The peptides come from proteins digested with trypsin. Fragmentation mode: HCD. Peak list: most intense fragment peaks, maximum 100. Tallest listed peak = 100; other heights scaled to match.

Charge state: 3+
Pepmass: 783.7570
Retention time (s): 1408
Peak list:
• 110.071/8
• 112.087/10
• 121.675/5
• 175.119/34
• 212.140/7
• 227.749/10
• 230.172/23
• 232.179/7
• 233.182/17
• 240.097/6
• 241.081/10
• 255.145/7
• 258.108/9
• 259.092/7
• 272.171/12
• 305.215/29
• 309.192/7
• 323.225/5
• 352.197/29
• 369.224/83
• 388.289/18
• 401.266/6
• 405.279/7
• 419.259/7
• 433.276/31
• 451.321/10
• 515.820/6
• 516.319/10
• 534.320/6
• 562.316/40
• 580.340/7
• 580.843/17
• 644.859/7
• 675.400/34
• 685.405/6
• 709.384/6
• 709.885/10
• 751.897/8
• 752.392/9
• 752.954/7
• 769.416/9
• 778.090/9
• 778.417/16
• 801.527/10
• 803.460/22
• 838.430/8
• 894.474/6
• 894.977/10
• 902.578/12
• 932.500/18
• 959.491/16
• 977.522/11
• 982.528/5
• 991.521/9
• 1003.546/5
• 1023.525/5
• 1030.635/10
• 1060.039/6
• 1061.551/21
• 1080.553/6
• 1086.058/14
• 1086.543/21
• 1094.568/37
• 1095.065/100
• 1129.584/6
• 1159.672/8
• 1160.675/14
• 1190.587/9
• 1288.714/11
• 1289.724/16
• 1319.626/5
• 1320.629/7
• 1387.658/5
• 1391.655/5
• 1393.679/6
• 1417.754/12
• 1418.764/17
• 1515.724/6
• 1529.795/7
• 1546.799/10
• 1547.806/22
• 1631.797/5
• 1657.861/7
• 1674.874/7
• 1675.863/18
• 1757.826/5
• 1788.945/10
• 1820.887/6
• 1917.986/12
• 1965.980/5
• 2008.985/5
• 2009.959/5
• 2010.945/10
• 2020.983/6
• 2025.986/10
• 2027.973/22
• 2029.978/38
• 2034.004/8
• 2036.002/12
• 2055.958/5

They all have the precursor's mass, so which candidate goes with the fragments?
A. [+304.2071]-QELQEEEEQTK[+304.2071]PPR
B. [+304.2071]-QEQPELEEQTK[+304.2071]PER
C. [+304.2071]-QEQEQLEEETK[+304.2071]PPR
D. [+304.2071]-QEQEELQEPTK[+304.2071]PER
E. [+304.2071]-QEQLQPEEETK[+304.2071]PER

Selected: A, [+304.2071]-QELQEEEEQTK[+304.2071]PPR.

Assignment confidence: 99%
Fragment annotation:
175.119,y1
272.171,y2
369.224,y3
801.527,y4
401.266,y4²⁺
902.578,y5
1030.635,y6
515.820,y6²⁺
1159.672,y7
580.340,y7²⁺
1288.714,y8
644.859,y8²⁺
1417.754,y9
709.384,y9²⁺
1546.799,y10
1674.874,y11
894.474,y12²⁺
433.276,b1
562.316,b2
675.400,b3
803.460,b4
932.500,b5
1061.551,b6
1190.587,b7
1319.626,b8
255.145,y2-NH3
352.197,y3-NH3
1529.795,y10-NH3
405.279,a1
534.320,a2
778.090,prec-NH3³⁺
112.087,imm. R-NH3
305.215,cleaved tag
709.885,y9²⁺+i
894.977,y12²⁺+i
1289.724,y8+i
1320.629,b8+i
1418.764,y9+i